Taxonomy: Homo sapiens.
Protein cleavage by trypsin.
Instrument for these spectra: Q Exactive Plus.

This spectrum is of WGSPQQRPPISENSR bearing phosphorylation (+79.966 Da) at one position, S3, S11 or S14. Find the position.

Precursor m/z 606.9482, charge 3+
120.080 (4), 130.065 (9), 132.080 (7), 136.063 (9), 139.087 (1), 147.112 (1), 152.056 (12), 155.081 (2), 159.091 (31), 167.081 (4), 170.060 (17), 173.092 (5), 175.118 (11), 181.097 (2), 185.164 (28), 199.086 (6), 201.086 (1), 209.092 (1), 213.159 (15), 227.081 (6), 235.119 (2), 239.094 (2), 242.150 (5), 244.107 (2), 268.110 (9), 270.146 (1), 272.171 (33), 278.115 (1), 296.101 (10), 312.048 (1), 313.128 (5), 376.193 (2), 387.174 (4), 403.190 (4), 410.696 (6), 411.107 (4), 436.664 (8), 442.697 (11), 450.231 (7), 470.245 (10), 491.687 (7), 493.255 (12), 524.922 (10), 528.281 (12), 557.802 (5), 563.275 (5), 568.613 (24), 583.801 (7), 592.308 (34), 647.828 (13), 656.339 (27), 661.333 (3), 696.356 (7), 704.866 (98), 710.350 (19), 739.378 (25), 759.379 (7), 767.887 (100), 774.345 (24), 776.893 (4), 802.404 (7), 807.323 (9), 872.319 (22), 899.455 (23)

With the modification at S3, the peptide reads WGS[+79.9663]PQQRPPISENSR. What is seen for y10^2 at 592.308, y11^2 at 656.339 and y12^2 at 704.866 fits S3 and does not fit S11. For y10^2 at 592.308, y11^2 at 656.339 and y12^2 at 704.866, S3 gives a match and placement on S14 gives none.

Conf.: 0.99
Fragment ions: imm W (159.091); y1 (175.118); b2 (244.107); b3-H3PO4 (313.128); y3 (376.193); b3 (411.107); y8^2 (450.231); y12^3 (470.245); y9^2 (528.281); y10-NH3^2 (583.801); y10^2 (592.308); y11-NH3^2 (647.828); y11^2 (656.339); y12-NH3^2 (696.356); y12^2 (704.866); y13-H3PO4^2 (739.378); y14-H3PO4^2 (767.887); y7 (802.404); y8 (899.455)